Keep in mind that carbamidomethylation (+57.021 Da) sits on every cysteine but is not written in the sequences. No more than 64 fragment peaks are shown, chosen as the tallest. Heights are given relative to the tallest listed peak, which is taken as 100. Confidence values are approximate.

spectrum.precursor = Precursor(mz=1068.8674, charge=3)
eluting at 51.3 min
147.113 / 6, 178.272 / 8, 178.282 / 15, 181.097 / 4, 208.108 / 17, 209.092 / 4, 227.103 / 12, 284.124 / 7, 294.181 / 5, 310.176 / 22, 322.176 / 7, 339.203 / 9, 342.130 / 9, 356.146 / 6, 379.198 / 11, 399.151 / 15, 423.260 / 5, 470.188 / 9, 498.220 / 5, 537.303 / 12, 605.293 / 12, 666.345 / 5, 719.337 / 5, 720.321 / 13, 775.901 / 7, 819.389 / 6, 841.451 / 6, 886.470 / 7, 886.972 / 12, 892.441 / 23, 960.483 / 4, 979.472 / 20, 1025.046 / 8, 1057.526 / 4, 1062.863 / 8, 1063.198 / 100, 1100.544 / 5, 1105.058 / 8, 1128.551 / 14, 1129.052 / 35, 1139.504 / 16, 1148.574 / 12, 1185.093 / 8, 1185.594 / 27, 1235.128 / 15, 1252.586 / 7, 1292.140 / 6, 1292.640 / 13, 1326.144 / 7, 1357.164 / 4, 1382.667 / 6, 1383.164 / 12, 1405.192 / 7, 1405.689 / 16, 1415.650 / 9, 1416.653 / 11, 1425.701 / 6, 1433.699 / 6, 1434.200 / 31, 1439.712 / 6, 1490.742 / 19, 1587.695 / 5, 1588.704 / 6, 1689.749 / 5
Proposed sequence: QPIGPEDVLGLQRITGDYLCSPEENIYK
Probability correct: 99%
Modifications: only the fixed ones
Elemental formula: C141H222N36O47S
Precursor neutral mass: 3203.580 Da
Order taken from the database: Q1-I3, P5-E6, D7-V8, G10-T15, G16-D17, P22-E23
Marked peaks: 147.11: y_1, 208.11: b_2-H2O, 209.09: b_2-NH3, 227.10: int PE, 284.12: int GPE, 310.18: y_2, 322.18: b_3-NH3, 339.20: b_3, 342.13: int PED, 356.15: int PEE, 379.20: b_4-NH3, 399.15: int GPED, 423.26: y_3, 470.19: int PEEN, 537.30: y_4, 605.29: b_6-NH3, 666.35: y_5, 719.34: b_7-H2O, 720.32: b_7-NH3, 819.39: b_8-NH3, 886.47: b_17-H2O 2+, 886.97: b_17-H2O 2+ isotope, 892.44: y_7, 979.47: y_8, 1062.86: prec-H2O 3+, 1063.20: prec-NH3 3+, 1105.06: b_20-NH3 2+, 1128.55: y_19 2+, 1129.05: y_19 2+ isotope, 1139.50: y_9, 1148.57: b_21-NH3 2+, 1185.09: y_20 2+, 1252.59: y_10, 1292.14: y_22 2+, 1292.64: y_22 2+ isotope, 1326.14: b_24-NH3 2+, 1382.67: b_25-H2O 2+, 1383.16: b_25-NH3 2+, 1405.19: y_24 2+, 1405.69: y_24 2+ isotope, 1415.65: y_11, 1416.65: y_11 isotope, 1433.70: y_25 2+, 1587.70: y_13, 1588.70: y_13 isotope

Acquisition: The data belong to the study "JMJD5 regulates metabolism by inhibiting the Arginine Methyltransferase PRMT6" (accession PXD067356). The study covers Homo sapiens and Mus musculus. Sample details: genotype: JMJD5 catalytically dead mutant. Proteins were subjected to digestion with trypsin. Tandem mass spectra were obtained on Orbitrap Fusion Lumos by means of HCD fragmentation.